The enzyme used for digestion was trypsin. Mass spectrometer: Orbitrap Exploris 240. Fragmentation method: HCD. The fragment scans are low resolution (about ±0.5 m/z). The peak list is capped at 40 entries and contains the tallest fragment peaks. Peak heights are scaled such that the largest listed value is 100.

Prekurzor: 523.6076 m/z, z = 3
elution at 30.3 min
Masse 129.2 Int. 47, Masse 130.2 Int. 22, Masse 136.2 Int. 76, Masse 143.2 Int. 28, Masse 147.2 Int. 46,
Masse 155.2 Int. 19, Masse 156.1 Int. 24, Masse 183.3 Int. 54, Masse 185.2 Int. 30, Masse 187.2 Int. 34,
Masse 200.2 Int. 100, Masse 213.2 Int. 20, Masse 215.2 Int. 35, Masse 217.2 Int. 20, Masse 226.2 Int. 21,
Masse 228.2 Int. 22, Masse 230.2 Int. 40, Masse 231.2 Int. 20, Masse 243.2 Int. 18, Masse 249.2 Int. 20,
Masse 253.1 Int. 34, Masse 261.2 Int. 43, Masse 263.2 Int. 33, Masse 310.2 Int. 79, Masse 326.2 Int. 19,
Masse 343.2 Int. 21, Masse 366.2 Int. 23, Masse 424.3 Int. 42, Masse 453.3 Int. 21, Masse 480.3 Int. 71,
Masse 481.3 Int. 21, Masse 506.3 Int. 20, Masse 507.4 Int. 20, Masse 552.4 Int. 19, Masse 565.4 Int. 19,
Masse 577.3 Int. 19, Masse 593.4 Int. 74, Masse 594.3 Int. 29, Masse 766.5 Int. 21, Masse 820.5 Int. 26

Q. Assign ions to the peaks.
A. 200.2: a2; 136.2: imm. Y; 593.4: b5; 480.3: b4; 183.3: b3²⁺; 129.2: y1-H2O; 147.2: y1; 261.2: y2; 424.3: y3; 594.3: b5 13C; 228.2: b2; 481.3: b4 13C; 766.5: y6; 326.2: y5²⁺; 565.4: a5; 243.2: y2-H2O

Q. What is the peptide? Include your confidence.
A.
- NIHDLPIDNIYNK, very high, 99%

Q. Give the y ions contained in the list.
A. y1, y2, y3, y5 and y6.